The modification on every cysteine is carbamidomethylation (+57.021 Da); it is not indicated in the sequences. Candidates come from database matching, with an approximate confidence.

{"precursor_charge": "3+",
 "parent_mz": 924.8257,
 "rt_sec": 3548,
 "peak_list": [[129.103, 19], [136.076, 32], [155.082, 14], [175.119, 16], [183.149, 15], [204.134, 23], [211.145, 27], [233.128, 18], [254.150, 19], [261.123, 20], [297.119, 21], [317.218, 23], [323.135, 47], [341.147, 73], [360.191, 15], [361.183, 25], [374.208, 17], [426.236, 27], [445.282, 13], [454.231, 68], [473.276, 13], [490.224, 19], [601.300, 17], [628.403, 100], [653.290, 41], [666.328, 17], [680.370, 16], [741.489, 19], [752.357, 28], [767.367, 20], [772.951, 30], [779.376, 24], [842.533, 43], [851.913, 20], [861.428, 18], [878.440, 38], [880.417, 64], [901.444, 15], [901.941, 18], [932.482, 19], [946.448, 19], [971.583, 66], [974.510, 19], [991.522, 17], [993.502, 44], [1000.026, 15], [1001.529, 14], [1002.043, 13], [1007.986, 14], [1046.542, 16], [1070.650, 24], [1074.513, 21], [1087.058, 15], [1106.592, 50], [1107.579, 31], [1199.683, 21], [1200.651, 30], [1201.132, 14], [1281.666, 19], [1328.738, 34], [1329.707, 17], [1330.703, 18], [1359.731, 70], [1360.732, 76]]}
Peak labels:
129.103  y1-H2O
136.076  immonium Y
183.149  a2
204.134  y2
211.145  b2
317.218  y3
360.191  internal PYV
374.208  b3
445.282  a4
473.276  b4
628.403  y6
666.328  b11++
741.489  y7
842.533  y8
851.913  b14++
901.444  b15++
901.941  b15++ iso1
946.448  b8
971.583  y9
1007.986  b17-NH3++
1070.650  y10
1074.513  b9
1199.683  y11
1281.666  y22++
1328.738  y12
Possible identities:
1) IPYVQSEEQKEIEEVETLPTLLGK - 99%
PTMs: none
Chemical formula: C124H202N28O43
Precursor error: +2.6 ppm
Matched intensity: 36%
Cleavages seen: 15 of 23
From protein: Kinesin-like protein KIF2B (KIF2B, Q8N4N8)
Organism: Homo sapiens
Observed mass: 2771.455 Da
Residues whose order the peaks leave open: I1-P2, Q5-E8, K10-E11, P19-L21, G23-K24

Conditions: The sample is from Homo sapiens. Digestion enzyme: trypsin. Acquired with HCD fragmentation.